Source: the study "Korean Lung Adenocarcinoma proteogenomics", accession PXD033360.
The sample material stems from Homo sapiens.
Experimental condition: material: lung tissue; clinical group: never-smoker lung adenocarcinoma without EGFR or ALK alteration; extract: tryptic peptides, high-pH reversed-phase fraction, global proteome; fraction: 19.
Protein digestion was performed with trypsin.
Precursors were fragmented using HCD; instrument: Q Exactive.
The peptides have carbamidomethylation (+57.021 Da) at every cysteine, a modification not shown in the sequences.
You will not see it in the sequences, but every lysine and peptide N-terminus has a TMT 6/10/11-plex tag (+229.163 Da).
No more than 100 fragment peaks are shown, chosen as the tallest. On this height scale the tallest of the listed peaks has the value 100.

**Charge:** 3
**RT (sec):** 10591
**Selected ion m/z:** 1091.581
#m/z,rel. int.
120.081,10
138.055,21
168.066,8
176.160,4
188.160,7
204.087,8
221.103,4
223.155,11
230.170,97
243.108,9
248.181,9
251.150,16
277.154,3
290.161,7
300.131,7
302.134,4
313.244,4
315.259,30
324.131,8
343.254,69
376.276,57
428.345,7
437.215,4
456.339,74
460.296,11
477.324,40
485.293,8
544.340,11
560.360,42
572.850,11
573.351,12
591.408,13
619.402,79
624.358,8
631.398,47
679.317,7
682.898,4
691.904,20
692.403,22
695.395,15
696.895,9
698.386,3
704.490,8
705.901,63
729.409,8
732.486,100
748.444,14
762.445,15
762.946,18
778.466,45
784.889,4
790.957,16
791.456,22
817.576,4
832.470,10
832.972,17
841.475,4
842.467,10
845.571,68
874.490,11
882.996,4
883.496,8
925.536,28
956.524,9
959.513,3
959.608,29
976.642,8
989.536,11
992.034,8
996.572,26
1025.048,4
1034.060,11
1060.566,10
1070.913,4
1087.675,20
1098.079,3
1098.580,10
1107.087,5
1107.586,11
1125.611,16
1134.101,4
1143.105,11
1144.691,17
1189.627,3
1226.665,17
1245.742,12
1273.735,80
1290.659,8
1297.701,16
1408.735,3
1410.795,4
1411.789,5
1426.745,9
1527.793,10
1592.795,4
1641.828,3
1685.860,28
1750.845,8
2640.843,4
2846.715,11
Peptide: ILYLINQGEHLGTTEATEAFFAM(+15.99)TK
Reliability: 0.99
Formula: C143[13C]8H236N32[15N]2O44S | Monoisotopic mass: 3271.7204 Da | Share of listed intensity explained: 84% | Species: Homo sapiens | Neutral mass: 3271.721 Da | Residues whose order the peaks leave open: T14-E15, T17-E18
Peak assignments:
  120.081 imm. F
  223.155 internal HL-CO
  230.170 whole tag
  243.108 internal NQ
  251.150 internal HL
  277.154 internal LY
  300.131 internal NQG
  302.134 internal TEA
  315.259 a1
  324.131 internal GEH
  343.254 b1
  376.276 y1
  428.345 a2
  437.215 internal GEHL
  456.339 b2
  460.296 y2-NH3
  477.324 y2
  560.360 y3-CH4SO
  591.408 a3
  619.402 b3
  624.358 y3
  631.398 y4-CH4SO
  695.395 y4
  696.895 b10-H2O++
  704.490 a4
  705.901 b10++
  732.486 b4
  762.445 b11++
  762.946 b11++ iso1
  778.466 y5-CH4SO
  790.957 b12++
  791.456 b12++ iso1
  817.576 a5
  832.470 b13-H2O++
  832.972 b13-NH3++
  841.475 b13++
  842.467 y5
  845.571 b5
  882.996 b14-H2O++
  883.496 b14-NH3++
  925.536 y6-CH4SO
  956.524 b15++
  959.608 b6
  989.536 y6
  992.034 b16++
  996.572 y7-CH4SO
  1034.060 b17-NH3++
  1060.566 y7
  1087.675 b7
  1098.079 b18-H2O++
  1098.580 b18-NH3++
  1107.087 b18++
  1107.586 b18++ iso1
  1125.611 y8-CH4SO
  1134.101 b19-NH3++
  1144.691 b8
  1226.665 y9-CH4SO
  1245.742 a9
  1273.735 b9
  1290.659 y9
  1297.701 y10-CH4SO
  1410.795 b10
  1411.789 b10 iso1
  1426.745 y11-CH4SO
  1527.793 y12-CH4SO
  1685.860 y14-CH4SO